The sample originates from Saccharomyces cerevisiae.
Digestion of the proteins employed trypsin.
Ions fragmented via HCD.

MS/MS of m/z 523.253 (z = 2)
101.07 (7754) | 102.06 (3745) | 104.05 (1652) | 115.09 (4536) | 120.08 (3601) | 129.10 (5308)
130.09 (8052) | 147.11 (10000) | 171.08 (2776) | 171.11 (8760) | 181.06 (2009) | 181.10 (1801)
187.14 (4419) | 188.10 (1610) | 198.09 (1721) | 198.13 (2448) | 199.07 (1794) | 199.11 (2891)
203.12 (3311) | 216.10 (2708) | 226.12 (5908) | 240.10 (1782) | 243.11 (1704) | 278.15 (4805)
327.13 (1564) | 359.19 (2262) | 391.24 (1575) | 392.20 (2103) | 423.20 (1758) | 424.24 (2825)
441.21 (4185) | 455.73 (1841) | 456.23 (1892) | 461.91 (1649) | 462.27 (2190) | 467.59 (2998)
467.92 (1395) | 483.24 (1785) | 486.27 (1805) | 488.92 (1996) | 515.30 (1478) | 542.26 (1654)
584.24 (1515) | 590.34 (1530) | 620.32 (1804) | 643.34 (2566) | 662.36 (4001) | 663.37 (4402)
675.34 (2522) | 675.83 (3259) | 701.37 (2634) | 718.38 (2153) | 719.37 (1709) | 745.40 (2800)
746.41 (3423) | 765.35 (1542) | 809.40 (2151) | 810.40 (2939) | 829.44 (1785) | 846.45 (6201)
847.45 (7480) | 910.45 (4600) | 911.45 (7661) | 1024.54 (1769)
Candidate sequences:
* (-17.03)-QSEQQALMK | 90%
Modified residues: cyclisation to pyroglutamate on the N-terminus
Theoretical neutral mass: 1044.4910 Da
Backbone bonds with an ion: 7 of 8
Protein match: Assembly factor CBP4 (CBP4, P37267)
Residues: 57-65
Species: Saccharomyces cerevisiae
Observed mass: 1044.491 Da
Order not fixed by the main ion series: Q1-S2
Fragment ions: 147.11 y1, 130.09 y1-NH3, 101.07 imm(Q), 129.10 y1-H2O, 278.15 y2, 102.06 imm(E), 171.08 a2, 701.37 y6-NH3, 462.27 y4, 718.38 y6, 181.06 b2-H2O, 199.07 b2, 829.44 y7-H2O, 104.05 imm(M), 391.24 y3, 590.34 y5, 584.24 b5